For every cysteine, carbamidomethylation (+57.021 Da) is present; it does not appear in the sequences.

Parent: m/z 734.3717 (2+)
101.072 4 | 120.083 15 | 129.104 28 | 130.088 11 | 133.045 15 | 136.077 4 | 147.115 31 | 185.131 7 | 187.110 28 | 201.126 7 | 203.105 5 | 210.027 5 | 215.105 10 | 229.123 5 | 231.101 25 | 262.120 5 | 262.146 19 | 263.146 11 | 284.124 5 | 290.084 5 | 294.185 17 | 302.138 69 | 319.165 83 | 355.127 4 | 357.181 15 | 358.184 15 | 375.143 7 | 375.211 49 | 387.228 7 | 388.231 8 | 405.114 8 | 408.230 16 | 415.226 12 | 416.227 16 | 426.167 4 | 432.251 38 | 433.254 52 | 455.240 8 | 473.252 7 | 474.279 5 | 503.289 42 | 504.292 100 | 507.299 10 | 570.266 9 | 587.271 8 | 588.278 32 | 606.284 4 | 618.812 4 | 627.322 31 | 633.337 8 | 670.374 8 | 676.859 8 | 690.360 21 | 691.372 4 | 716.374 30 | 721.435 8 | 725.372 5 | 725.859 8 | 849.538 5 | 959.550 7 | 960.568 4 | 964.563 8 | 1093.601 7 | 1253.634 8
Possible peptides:
1. DVCEDKTIVNFK [confident, 99%]
Chemical formula: C63H102N16O22S
Calculated monoisotopic mass: 1466.7075 Da
Error: +14.5 ppm
Cleavages seen: 10 of 11
Organism: Carnobacterium maltaromaticum
Observed mass: 1466.729 Da
Fragment annotation:
120.083: imm F
129.104: y1-H2O
130.088: y1-NH3
133.045: imm C(cam)
147.115: y1
187.110: a2
215.105: b2
294.185: y2
375.143: b3
405.114: internal-CED
408.230: y3
474.279: internal-IVNF
507.299: y4
618.812: y10-NH3²⁺
627.322: y10²⁺
676.859: y11²⁺
721.435: y6
725.372: precursor-H2O²⁺
725.859: precursor-NH3²⁺
849.538: y7
964.563: y8
1093.601: y9
1253.634: y10

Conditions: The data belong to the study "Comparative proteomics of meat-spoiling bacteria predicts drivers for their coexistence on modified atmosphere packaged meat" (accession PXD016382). Experimental condition: material: bacterial cells; medium: meat simulation medium; time: exponential growth phase. Protein digestion was performed with trypsin. Mass spectrometer Q Exactive HF-X, fragmentation HCD.